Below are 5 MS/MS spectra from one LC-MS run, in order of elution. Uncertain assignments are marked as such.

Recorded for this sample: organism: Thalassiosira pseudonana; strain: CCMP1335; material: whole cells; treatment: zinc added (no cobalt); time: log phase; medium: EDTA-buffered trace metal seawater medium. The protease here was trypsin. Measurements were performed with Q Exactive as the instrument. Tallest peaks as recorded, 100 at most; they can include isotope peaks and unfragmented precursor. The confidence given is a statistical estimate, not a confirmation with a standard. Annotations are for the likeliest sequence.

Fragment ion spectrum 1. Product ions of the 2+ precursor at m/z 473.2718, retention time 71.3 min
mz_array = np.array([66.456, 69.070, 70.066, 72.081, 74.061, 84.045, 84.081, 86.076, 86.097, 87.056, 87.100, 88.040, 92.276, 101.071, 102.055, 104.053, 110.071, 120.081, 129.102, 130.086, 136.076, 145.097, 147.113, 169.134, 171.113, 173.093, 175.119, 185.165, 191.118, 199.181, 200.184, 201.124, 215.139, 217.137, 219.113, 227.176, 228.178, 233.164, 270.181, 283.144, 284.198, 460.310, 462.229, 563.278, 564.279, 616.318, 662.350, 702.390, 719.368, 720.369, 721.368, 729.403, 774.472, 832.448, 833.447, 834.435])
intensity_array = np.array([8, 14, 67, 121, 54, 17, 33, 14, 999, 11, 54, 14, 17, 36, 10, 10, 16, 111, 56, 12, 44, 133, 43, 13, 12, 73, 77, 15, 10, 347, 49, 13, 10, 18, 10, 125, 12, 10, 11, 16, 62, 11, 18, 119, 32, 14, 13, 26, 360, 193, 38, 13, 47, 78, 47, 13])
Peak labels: y1 +K (147.113), y6 (719.368), y7 +I (832.448), b2 +II (227.176), y1-H2O (129.102), y1-NH3 (130.086), a2 (199.181), V immonium (72.081), K-NH3 immonium (84.081), L/I immonium (86.097), D immonium (88.040), L/I immonium 13C (87.100), a2 13C (200.184), b2 13C (228.178), y6 13C (720.369), y6 13C2 (721.368), y7 13C (833.447)
Top hit: IIRSDDVK
ID confidence: 30%
Lower-ranked matches: none in contention
Measured neutral mass: 944.529 Da

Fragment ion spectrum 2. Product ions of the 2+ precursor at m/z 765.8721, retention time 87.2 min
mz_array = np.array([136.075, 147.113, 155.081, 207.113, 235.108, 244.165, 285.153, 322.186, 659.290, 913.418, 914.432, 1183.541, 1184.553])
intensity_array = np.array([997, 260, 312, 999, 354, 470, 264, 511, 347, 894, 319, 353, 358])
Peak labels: y1 +K (147.113), y2 +P (244.165), y8 (913.418), y11 +GNV (1183.541), b2 +AY (235.108), a2 (207.113), IGN internal (285.153), Y immonium (136.075), y11 13C (1184.553)
Top hit: AYIGNVVDNPDEPK
ID confidence: 90%
Lower-ranked matches: none in contention
Chemical formula: C67H103N17O24 | Precursor error: -4.3 ppm | Bond coverage: 5 of 13 | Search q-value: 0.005 | Measured neutral mass: 1529.730 Da

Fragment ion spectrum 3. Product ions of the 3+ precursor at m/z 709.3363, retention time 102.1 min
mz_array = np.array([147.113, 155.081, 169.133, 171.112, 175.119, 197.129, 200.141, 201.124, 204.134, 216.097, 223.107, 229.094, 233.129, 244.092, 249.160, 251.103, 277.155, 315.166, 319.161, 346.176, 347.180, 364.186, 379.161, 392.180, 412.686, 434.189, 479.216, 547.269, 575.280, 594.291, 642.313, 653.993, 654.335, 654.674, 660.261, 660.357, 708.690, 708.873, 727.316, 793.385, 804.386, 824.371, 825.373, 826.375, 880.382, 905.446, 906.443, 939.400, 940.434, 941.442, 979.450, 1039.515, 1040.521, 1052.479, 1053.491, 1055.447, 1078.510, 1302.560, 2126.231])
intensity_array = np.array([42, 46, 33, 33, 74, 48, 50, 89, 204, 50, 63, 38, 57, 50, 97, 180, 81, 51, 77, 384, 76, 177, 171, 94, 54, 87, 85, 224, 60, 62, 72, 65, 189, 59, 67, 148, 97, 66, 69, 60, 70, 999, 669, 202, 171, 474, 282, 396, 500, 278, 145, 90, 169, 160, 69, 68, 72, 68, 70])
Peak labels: -
Top hit: unassigned
Measured neutral mass: 2124.987 Da

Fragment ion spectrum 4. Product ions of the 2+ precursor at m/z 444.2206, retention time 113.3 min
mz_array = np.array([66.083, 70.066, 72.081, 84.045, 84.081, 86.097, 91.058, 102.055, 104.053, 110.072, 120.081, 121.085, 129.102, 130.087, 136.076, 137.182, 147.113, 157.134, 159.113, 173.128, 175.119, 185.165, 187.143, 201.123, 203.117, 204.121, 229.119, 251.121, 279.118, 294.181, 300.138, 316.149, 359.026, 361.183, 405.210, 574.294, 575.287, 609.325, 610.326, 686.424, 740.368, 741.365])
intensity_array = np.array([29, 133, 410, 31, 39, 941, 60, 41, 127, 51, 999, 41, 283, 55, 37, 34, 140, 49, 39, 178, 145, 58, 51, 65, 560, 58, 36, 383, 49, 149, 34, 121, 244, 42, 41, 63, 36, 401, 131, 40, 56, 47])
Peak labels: -
Top hit: no confident match
Measured neutral mass: 886.427 Da

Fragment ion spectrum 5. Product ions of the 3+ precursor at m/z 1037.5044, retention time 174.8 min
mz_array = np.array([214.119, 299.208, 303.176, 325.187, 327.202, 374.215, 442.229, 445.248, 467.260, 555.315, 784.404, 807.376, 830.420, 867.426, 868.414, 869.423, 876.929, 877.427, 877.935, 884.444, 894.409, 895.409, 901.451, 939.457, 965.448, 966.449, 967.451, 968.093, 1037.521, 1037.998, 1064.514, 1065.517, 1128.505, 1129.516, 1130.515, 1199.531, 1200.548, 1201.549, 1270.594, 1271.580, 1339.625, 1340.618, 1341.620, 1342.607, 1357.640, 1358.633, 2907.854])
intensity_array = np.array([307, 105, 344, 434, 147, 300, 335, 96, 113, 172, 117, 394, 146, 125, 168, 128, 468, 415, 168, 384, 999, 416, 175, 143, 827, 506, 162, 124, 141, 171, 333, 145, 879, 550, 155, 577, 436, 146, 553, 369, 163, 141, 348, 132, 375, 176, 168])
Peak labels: -
Top hit: not identified
Measured neutral mass: 3109.491 Da